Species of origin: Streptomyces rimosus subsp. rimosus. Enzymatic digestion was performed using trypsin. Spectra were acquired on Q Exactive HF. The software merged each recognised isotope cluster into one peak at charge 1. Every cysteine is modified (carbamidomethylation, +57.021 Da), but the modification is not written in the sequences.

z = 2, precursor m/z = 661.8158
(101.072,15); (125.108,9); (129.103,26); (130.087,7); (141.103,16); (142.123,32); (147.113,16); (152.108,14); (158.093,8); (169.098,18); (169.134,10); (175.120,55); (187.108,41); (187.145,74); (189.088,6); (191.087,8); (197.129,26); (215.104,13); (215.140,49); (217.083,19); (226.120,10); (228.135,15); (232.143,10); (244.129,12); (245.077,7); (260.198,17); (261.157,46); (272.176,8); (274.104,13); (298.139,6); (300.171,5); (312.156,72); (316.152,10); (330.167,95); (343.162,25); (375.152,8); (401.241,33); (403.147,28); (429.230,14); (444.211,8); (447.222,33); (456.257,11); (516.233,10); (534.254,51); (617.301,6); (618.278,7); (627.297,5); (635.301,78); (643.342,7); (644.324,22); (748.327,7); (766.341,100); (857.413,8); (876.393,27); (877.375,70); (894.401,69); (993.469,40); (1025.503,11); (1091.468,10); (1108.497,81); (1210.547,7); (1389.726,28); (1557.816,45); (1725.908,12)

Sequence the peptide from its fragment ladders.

At charge 2+, a precursor m/z of 661.8158 gives a neutral mass of 1321.617 Da.

Here is the y series, read from the C-terminus and starting from water plus a proton (19.018):
y1 147.113: +128.095 = K
y2 261.157: +114.044 = N
y(n) 447.222: +186.065 = maybe W, or A + D, or E + G; order not shown
y(n) 534.254: +87.032 = S
y(n) 635.301: +101.047 = T
y(n) 766.341: +131.040 = M
y(n) 894.401: +128.060 = Q
y(n) 993.469: +99.068 = V
y(n) 1108.497: +115.028 = D
From: last y ion; to: whole peptide (MH+); difference: 214.13 = maybe L/I + T; order not shown

b-ion ladder, read starting at the N-terminus, from a single proton (1.007):
b2 215.140: +214.133 = maybe L/I + T; order not shown
b3 330.167: +115.027 = D

From these steps alone: {214.133}DVQMTS{186.065}NK.

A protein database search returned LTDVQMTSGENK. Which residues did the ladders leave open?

LT accounts for the 214.133 gap (calc. 214.132).
GE accounts for the 186.065 gap (calc. 186.064).
Its calculated mass is 1321.618 Da, and the precursor gives 1321.617.

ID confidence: 99%
Matched peaks: y7 at 766.341, b3 at 330.167, y10 at 1108.497, y6 at 635.301, a2 at 187.145, b3-H2O at 312.156, y8-NH3 at 877.375, y8 at 894.401, y5 at 534.254, b2 at 215.140, y2 at 261.157, int(DV-CO) at 187.108, y9 at 993.469, y4 at 447.222, y8-H2O at 876.393, y1-H2O at 129.103, b2-H2O at 197.129, int(DVQ) at 343.162, int(TD) at 217.083, y1 at 147.113, imm. Q at 101.072, int(VQ) at 228.135, int(DV) at 215.104, int(SGE) at 274.104, y2-NH3 at 244.129, int(TDV) at 316.152, y10-NH3 at 1091.468, int(TSGE) at 375.152, int(TDVQ) at 444.211, y1-NH3 at 130.087, y7-H2O at 748.327, y6-NH3 at 618.278, int(TS) at 189.088, int(TDV-H2O) at 298.139